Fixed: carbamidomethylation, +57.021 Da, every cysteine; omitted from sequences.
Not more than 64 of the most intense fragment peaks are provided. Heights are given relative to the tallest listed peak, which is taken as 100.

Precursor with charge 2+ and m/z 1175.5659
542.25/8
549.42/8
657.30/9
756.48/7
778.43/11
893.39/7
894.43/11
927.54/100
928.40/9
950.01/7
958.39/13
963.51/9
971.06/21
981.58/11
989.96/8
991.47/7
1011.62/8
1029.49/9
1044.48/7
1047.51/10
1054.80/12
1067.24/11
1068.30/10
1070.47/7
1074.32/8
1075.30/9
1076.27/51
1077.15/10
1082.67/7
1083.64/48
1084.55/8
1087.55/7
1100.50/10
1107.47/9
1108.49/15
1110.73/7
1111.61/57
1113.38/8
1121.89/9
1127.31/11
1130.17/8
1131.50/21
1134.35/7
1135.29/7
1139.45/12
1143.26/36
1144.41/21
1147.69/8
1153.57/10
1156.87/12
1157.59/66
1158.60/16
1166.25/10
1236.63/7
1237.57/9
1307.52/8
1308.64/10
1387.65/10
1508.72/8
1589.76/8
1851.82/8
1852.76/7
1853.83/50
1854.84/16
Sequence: LAGPASPPAGGSSGGVETTVDFYGR - fairly high, 90%
Modifications: none
Calculated monoisotopic mass: 2349.1237 Da
Error: -2.7 ppm
Intensity explained: 32%
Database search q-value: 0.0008
What each peak is:
542.25/8 [y4]
549.42/8 [?]
657.30/9 [y5]
756.48/7 [y6]
778.43/11 [?]
893.39/7 [?]
894.43/11 [?]
927.54/100 [y19++]
928.40/9 [?]
950.01/7 [?]
958.39/13 [y8]
963.51/9 [b12]
971.06/21 [y20++]
981.58/11 [?]
989.96/8 [?]
991.47/7 [?]
1011.62/8 [?]
1029.49/9 [?]
1044.48/7 [?]
1047.51/10 [?]
1054.80/12 [?]
1067.24/11 [?]
1068.30/10 [?]
1070.47/7 [y9-NH3]
1074.32/8 [?]
1075.30/9 [?]
1076.27/51 [?]
1077.15/10 [?]
1082.67/7 [?]
1083.64/48 [y23++]
1084.55/8 [?]
1087.55/7 [y9]
1100.50/10 [?]
1107.47/9 [b14]
1108.49/15 [?]
1110.73/7 [?]
1111.61/57 [?]
1113.38/8 [?]
1121.89/9 [?]
1127.31/11 [?]
1130.17/8 [?]
1131.50/21 [?]
1134.35/7 [?]
1135.29/7 [?]
1139.45/12 [?]
1143.26/36 [?]
1144.41/21 [?]
1147.69/8 [?]
1153.57/10 [?]
1156.87/12 [?]
1157.59/66 [?]
1158.60/16 [?]
1166.25/10 [?]
1236.63/7 [?]
1237.57/9 [?]
1307.52/8 [?]
1308.64/10 [?]
1387.65/10 [y13]
1508.72/8 [?]
1589.76/8 [?]
1851.82/8 [?]
1852.76/7 [?]
1853.83/50 [y19]
1854.84/16 [y19 M+1]

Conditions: Conditions of this sample: run type: standard; material: synthetic tryptic peptide pool. The fragmentation method was CID, and the measurements were made on Orbitrap Fusion ETD. Fragment tolerance: 0.5 m/z. Origin: chemical peptide synthesis.